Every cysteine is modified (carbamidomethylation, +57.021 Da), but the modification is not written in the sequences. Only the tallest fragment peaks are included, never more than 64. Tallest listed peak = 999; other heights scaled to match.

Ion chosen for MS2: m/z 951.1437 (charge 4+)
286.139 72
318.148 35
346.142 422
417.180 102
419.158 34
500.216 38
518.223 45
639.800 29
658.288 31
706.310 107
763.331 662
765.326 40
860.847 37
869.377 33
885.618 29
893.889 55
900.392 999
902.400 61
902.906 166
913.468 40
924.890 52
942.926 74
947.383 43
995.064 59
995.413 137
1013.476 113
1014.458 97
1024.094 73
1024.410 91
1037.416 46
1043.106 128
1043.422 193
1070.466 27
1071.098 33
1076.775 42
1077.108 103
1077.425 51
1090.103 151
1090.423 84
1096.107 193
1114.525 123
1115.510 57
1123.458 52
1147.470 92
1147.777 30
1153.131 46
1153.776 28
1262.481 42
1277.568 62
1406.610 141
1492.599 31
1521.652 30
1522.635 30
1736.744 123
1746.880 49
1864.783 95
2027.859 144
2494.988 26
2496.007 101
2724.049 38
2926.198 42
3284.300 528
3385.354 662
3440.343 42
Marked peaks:
internal DVA: 286.139
a3: 318.148
b3: 346.142
b4: 417.180
b5-H2O: 500.216
b5: 518.223
b7-H2O: 658.288
y7: 706.310
y8: 763.331
y9: 900.392
y10: 1013.476
b20-H2O^2+: 1024.410
y11: 1114.525
y12: 1277.568
y13: 1406.610
y14: 1521.652
y16: 1736.744
y17: 1864.783
y18: 2027.859
y31: 3284.300
y32: 3385.354
Peptide: MDVATGTGSGSNNDSDHQYQSQDEYTIHGGGSSNER
Est. probability: 0.90
Modified residues: none | Formula: C150H225N49O66S | Theoretical neutral mass: 3800.5477 Da | Bond coverage: 14 of 35 | Source protein: IVY1 protein (SMACR_05470, A0A8S8ZIE2) | Residues: 603-638 | Observed mass: 3800.546 Da

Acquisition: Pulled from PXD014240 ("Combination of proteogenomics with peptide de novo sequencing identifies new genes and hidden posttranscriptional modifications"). organism=Sordaria macrospora. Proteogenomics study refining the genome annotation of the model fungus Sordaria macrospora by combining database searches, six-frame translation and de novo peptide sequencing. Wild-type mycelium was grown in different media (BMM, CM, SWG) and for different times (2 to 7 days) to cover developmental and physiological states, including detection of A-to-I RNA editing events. Sample details: strain: R19027 (wild type); genotype: wild type; genome: PRJNA391581; material: mycelium; time: 7 days; medium: BMM liquid medium; method: trypsin digestion, pH 8. The protease used was trypsin.